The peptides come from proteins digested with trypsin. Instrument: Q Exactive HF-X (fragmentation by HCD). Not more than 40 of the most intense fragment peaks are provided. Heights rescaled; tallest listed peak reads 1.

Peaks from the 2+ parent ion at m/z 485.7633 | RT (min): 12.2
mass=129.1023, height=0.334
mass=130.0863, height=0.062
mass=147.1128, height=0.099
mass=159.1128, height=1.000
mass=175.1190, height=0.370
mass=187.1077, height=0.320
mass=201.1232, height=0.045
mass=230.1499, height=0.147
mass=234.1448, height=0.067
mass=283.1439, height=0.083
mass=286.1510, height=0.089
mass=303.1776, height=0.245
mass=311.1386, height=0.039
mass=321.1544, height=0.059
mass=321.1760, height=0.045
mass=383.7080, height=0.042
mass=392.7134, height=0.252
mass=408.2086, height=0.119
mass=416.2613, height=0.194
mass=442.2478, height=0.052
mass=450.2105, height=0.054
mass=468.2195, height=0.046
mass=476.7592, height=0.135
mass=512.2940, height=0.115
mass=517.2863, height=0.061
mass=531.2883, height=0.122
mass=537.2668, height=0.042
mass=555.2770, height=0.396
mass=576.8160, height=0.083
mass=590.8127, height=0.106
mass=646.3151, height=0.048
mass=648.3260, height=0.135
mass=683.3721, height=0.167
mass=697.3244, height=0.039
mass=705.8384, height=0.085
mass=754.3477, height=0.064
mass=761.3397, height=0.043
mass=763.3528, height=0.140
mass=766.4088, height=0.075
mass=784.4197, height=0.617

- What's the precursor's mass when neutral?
  Neutral mass = 2 × (m/z − 1.00728) = 969.512 Da.

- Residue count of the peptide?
  Length: 9 residues.

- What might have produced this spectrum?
  SVTKFSSSK
Est. probability: 99%

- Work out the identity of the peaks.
  159.1128: a(2)+; 784.4197: y(7)+; 555.2770: y(5)+; 129.1023: y(1)-H2O+; 187.1077: b(2)+; 392.7134: y(7)++; 683.3721: y(6)+; 230.1499: int TK; 476.7592: precursor-H2O++; 408.2086: y(4)+; 147.1128: y(1)+; 766.4088: y(7)-H2O+; 234.1448: y(2)+; 130.0863: y(1)-NH3+; 442.2478: y(8)++; 201.1232: int VT; 321.1760: y(3)+; 383.7080: y(7)-H2O++; 537.2668: y(5)-H2O+

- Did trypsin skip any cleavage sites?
  1, after K4.